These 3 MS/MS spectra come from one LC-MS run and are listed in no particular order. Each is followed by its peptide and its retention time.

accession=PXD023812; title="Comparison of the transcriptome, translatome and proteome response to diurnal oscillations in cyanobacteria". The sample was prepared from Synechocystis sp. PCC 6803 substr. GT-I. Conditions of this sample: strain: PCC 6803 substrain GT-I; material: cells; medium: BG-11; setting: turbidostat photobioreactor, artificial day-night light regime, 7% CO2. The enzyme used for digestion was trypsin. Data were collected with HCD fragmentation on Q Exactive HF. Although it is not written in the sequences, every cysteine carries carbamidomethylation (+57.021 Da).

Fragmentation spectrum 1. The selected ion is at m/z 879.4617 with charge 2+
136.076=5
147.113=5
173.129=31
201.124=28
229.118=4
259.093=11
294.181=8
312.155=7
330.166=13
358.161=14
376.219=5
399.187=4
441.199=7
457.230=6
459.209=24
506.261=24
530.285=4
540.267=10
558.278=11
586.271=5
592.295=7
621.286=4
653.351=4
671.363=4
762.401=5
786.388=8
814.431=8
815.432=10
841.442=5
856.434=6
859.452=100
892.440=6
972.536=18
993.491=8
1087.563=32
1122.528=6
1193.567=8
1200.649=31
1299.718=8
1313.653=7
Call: TVEEVLDIPGLSETQK, probability 99%
Marked peaks: 859.45 [y8], 1087.56 [y10], 1200.65 [y11], 173.13 [a2], 201.12 [b2], 459.21 [b4], 972.54 [y9], 358.16 [internal-VEE], 330.17 [b3], 558.28 [b5], 259.09 [internal-EE], 540.27 [b5-H2O], 786.39 [b7], 1299.72 [y12], 592.30 [y5], 441.20 [b4-H2O], 312.16 [b3-H2O], 457.23 [internal-VEEV], 841.44 [y8-H2O], 376.22 [y3], 762.40 [y7], 147.11 [y1], 653.35 [b6-H2O], 229.12 [internal-VE], 671.36 [b6], 530.29 [a5]
RT (min): 53.4

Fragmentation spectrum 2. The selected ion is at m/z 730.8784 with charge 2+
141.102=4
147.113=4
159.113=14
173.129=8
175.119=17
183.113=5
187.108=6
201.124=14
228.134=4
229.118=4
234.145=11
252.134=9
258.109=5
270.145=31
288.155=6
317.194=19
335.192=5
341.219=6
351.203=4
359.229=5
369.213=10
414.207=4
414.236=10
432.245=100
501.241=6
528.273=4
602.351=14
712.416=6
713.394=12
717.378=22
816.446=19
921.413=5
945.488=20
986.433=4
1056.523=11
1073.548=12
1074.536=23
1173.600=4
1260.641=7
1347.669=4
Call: LSSVQ(deam)EVDGIPTSK, probability 99%
Marked peaks: 432.25 [y4], 270.15 [b3-H2O], 1074.54 [y10], 717.38 [y7], 945.49 [y9], 816.45 [y8], 201.12 [b2], 602.35 [y6], 159.11 [internal-SV-CO], 1056.52 [y10-H2O], 234.15 [y2], 369.21 [b4-H2O], 414.24 [y4-H2O], 173.13 [a2], 1260.64 [y12], 187.11 [internal-SV], 288.16 [b3], 183.11 [b2-H2O], 335.19 [y3], 229.12 [internal-VQ(deam)], 1347.67 [y13], 1173.60 [y11], 147.11 [y1]
RT (min): 35.6

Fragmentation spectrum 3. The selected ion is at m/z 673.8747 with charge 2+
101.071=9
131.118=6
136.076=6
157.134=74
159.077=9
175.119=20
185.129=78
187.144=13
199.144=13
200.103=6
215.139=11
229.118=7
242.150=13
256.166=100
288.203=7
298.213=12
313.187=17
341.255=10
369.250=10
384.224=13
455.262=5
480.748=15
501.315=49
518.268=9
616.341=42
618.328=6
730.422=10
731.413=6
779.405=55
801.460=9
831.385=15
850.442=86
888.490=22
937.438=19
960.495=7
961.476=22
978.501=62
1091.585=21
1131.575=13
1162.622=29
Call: AIALQAYN(deam)NVLR, probability 95%
Marked peaks: 256.17 [b3], 850.44 [y7], 185.13 [b2], 157.13 [a2], 978.50 [y8], 779.41 [y6], 501.32 [y4], 616.34 [y5], 1162.62 [y10], 961.48 [y8-NH3], 1091.59 [y9], 175.12 [y1], 313.19 [internal-ALQ], 384.22 [internal-ALQA], 242.15 [internal-LQ], 298.21 [internal-IAL], 369.25 [b4], 341.26 [a4], 101.07 [imm(Q)], 288.20 [y2], 136.08 [imm(Y)], 731.41 [b7], 200.10 [internal-QA]
RT (min): 43.7